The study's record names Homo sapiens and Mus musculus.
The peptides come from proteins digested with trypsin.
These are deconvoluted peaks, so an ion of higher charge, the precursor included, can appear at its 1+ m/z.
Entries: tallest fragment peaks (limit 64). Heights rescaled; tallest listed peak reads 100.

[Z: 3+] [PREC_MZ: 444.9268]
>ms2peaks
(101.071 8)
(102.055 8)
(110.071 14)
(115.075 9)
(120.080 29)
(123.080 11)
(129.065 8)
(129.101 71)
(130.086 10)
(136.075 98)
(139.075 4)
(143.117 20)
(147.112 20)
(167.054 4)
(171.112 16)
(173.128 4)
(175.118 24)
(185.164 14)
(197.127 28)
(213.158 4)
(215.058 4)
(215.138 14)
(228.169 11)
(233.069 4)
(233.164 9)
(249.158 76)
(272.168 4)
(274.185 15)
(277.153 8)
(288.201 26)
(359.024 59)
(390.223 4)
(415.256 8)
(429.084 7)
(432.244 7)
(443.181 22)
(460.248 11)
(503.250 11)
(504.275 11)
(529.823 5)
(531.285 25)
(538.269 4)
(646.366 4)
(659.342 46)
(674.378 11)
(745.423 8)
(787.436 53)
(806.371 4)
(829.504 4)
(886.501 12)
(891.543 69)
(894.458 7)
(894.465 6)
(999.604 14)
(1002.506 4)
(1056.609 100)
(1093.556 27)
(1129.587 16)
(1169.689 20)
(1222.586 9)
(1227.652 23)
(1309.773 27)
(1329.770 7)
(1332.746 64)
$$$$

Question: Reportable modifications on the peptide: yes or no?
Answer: No, nothing to report.

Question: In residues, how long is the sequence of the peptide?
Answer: Number of residues: 12.

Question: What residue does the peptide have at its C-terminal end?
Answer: Arginine [R].

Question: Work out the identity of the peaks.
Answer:
- y1 +R, 175.118
- y4 +GLD, 460.248
- y5 +A, 531.285
- y6 +Q, 659.342
- y7 +K, 787.436
- y8 +V, 886.501
- y10 +GI, 1056.609
- y11 +I, 1169.689
- b2 +YI, 277.153
- a2, 249.158
- parent, 1332.746
- Q immonium, 101.071
- Y immonium, 136.075

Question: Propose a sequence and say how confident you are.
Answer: YIGIVKQAGLDR (secure, 99%)

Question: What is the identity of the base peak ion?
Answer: Assignment for m/z 1056.609: y10, i.e. the last 10 residues (GIVKQAGLDR), charge 1+.

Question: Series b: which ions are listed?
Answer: b2.

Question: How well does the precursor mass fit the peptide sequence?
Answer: Theoretical m/z 444.9260; mass error +1.8 ppm.